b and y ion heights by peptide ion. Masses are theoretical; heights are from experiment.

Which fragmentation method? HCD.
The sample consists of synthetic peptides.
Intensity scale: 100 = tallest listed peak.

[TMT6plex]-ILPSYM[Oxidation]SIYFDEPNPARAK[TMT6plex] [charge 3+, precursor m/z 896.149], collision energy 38
343.254 100 b1
376.276 27 y1
386.256 13 y5++
447.313 13 y2
456.338 81 b2
491.803 85 y7++
556.325 71 y8++
603.414 3 y3
640.423 12 b4
687.372 5 y10++
768.904 10 y11++
771.504 7 y5
803.486 17 b5
825.446 12 y12++
868.962 7 y13++
982.600 25 y7
1037.554 3 b7
1111.642 15 y8
1116.054 6 y17++
1226.669 7 y9
1373.737 5 y10
1536.801 4 y11

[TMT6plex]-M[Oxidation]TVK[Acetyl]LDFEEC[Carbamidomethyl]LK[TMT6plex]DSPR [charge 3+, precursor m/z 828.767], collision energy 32
175.119 14 y1
272.172 10 y2
359.204 100 y3
374.217 5 b4++
377.206 6 b1
472.790 4 y6++
474.231 6 y4
478.253 4 b2
552.805 18 y7++
577.322 5 b3
617.327 19 y8++
681.848 4 y9++
747.427 8 b4
755.382 82 y10++
812.896 8 y11++
869.438 10 y12++
954.490 8 y13++
975.538 13 b6
1004.025 28 y14++
1054.548 12 y15++
1063.549 21 b13++
1104.603 4 y7
1107.065 5 b14++
1362.688 5 y9

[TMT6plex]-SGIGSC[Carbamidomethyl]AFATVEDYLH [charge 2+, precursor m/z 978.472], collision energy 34
156.077 100 y1
269.161 29 y2
317.202 6 b1
374.224 5 b2
432.224 11 y3
487.308 15 b3
544.329 5 b4
547.251 8 y4
631.361 4 b5
676.294 8 y5
775.362 4 y6
791.392 12 b6
862.429 35 b7
876.410 6 y7
947.447 4 y8
1009.497 34 b8
1080.535 33 b9
1181.582 21 b10
1280.651 11 b11
1409.693 11 b12
1524.720 33 b13
1687.783 14 b14
1800.868 11 b15

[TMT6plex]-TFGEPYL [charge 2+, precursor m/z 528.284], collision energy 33
132.102 10 y1
295.165 7 y2
331.218 4 b1
392.218 10 y3
478.286 7 b2
535.308 12 b3
664.350 100 b4
761.403 6 b5
924.466 9 b6

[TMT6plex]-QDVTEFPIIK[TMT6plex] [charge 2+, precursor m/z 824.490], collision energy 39
376.276 83 y1
473.256 62 b2
489.360 57 y2
572.324 41 b3
602.444 8 y3
673.372 31 b4
699.497 100 y4
802.414 92 b5
846.565 29 y5
949.483 58 b6
975.608 10 y6
1046.536 9 b7
1076.655 16 y7
1159.620 14 b8
1175.724 4 y8
1272.704 7 b9
1290.751 3 y9

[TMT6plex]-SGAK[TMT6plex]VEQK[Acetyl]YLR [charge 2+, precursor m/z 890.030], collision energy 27
175.119 100 y1
288.203 7 y2
317.202 28 b1
374.224 13 b2
445.261 17 b3
451.266 16 y3
621.372 14 y4
664.901 28 b8++
703.422 7 y9++
731.933 27 y10++
746.432 22 b9++
749.430 80 y5
802.519 22 b4
802.974 38 b10++
878.473 17 y6
901.587 24 b5
977.541 24 y7
1030.630 63 b6
1491.857 9 b9
1604.941 24 b10